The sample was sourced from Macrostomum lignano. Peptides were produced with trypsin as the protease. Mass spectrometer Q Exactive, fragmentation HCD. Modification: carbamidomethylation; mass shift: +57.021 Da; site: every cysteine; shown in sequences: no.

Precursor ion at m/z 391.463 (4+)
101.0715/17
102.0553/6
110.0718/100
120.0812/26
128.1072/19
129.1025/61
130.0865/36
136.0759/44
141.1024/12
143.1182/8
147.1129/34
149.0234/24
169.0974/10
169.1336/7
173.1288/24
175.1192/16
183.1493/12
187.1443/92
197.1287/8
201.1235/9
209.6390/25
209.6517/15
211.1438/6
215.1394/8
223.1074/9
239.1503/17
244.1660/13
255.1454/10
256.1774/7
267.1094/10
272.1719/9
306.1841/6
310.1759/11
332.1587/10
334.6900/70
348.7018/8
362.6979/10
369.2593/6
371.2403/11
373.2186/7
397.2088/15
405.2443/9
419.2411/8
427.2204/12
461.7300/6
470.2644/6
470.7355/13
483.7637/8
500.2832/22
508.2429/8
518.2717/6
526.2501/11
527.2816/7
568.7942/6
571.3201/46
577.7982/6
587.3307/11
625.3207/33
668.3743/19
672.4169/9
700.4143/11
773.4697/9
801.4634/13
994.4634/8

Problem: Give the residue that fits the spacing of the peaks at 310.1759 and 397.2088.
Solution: Between the peaks lies a gap of 87.0329, matching serine (S), for which the residue mass is 87.0320.

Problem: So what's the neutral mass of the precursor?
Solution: With 1.00728 as the proton mass, (m/z − 1.00728) × 4 = 1561.823 Da.

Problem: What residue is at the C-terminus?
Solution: Lysine [K].

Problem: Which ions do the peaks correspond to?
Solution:
  147.1129 y1 +K
  310.1759 y2 +Y
  397.2088 y3 +S
  526.2501 y4 +E
  332.1587 y5²⁺ +H
  994.4634 y8 +PYA
  625.3207 y10²⁺ +VR
  201.1235 b2 +VT
  129.1025 y1-H2O
  130.0865 y1-NH3
  508.2429 y4-H2O
  173.1288 a2
  369.2593 int. IVR
  102.0553 immonium E
  110.0718 immonium H
  136.0759 immonium Y

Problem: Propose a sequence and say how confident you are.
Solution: VTIVRPYAHESYK
Assignment confidence: 99%